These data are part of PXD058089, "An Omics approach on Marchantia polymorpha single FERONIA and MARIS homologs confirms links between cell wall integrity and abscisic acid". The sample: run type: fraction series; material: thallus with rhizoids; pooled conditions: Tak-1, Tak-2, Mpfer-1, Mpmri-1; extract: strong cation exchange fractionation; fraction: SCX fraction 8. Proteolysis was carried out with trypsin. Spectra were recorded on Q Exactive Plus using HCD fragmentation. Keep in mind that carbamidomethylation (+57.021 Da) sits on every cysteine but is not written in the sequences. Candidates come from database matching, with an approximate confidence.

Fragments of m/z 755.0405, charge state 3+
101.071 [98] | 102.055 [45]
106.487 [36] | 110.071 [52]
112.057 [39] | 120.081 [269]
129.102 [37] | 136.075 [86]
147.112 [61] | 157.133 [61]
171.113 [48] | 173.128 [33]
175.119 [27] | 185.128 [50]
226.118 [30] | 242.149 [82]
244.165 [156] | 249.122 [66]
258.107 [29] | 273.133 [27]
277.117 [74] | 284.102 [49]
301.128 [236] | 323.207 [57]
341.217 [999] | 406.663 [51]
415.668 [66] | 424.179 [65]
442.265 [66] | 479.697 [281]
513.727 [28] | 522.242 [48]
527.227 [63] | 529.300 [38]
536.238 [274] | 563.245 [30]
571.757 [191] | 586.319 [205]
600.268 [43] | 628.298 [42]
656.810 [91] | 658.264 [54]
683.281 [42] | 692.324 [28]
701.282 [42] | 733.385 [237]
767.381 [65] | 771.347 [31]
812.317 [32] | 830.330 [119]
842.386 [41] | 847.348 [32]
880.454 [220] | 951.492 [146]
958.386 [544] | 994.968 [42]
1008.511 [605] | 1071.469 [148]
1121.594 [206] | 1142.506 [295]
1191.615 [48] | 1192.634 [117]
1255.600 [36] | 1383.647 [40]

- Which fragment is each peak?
  Q immonium 101.07; E immonium 102.06; H immonium 110.07; F immonium 120.08; y1-H2O 129.10; Y immonium 136.08; y1 147.11; int LA-CO 157.13; y3²⁺ 171.11; int LA 185.13; int QL 242.15; y2 244.17; int EQ 258.11; a2 273.13; b2 301.13; y3-H2O 323.21; y3 341.22; b7-H2O²⁺ 406.66; b7²⁺ 415.67; y4 442.27; b8²⁺ 479.70; b4 527.23; y5 529.30; b9²⁺ 536.24; b10-NH3²⁺ 563.25; b10²⁺ 571.76; y6 586.32; b11²⁺ 628.30; b12²⁺ 656.81; int PESSEQ 658.26; b6-H2O 683.28; b13²⁺ 692.32; b6 701.28; y7 733.39; b7-H2O 812.32; b7 830.33; y8 880.45; y9 951.49; b8 958.39; y10 1008.51; b9 1071.47; y11 1121.59; b10 1142.51; y12 1192.63; b11 1255.60; b13 1383.65

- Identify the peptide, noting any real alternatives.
  YHPESSEQLALGAFFGSTPPK
Conf.: 0.99

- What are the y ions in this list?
  y1, y2, y3, y4, y5, y6, y7, y8, y9, y10, y11 and y12.